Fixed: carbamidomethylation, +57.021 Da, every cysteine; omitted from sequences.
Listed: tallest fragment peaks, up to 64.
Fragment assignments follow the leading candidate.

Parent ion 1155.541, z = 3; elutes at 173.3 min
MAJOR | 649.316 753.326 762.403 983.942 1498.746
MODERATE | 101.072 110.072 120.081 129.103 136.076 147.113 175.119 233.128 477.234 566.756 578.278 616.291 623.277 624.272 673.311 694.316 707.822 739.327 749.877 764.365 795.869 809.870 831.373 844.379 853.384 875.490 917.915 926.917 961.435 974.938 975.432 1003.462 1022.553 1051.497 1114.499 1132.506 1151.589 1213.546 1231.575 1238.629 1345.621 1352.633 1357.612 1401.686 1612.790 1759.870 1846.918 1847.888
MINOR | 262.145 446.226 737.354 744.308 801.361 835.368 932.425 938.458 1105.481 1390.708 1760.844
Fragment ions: 1498.75 (y14); 753.33 (b14++); 649.32 (y7); 762.40 (y8); 983.94 (b18++); 578.28 (y6); 844.38 (b16-H2O++); 853.38 (b16++); 1238.63 (y12); 809.87 (b15++); 477.23 (y5); 1022.55 (y10); 1612.79 (y15); 875.49 (y9); 110.07 (imm(H)); 917.92 (b17-H2O++); 673.31 (b13++); 975.43 (b18-NH3++); 1231.58 (b12); 623.28 (b6); 749.88 (y14++); 831.37 (b8); 1132.51 (b11); 147.11 (y1); 136.08 (imm(Y)); 1151.59 (y11); 566.76 (b11++); 616.29 (b12++); 120.08 (imm(F)); 1401.69 (y13); 1345.62 (b13); 926.92 (b17++); 974.94 (b18-H2O++); 1003.46 (b10); 694.32 (b7); 1114.50 (b11-H2O); 129.10 (y1-H2O); 1051.50 (y19-H2O++); 624.27 (PYSEF internal); 1759.87 (y16); 932.43 (b9); 737.35 (PYSEFI internal); 1105.48 (b20-NH3++); 801.36 (b15-NH3++)
Best match: PSHSVDAHTAEVNCLSFNPYSEFILATGSADK (confidence 0.99)
Modifications: only the fixed ones
Theoretical neutral mass: 3463.5990 Da
Share of listed intensity explained: 82%
Bond coverage: 23 of 31
Measured neutral mass: 3463.601 Da
Residues the ladder does not order: P1-D6, G28-D31

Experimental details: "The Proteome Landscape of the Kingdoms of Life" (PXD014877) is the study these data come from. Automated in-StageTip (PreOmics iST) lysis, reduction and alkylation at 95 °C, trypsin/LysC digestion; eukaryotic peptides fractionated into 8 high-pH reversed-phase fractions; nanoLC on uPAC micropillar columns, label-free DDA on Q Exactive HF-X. Recorded for this sample: organism: Gallus gallus; fraction: high-pH fraction 7. Digestion of the proteins employed trypsin. Method used for fragmentation: HCD.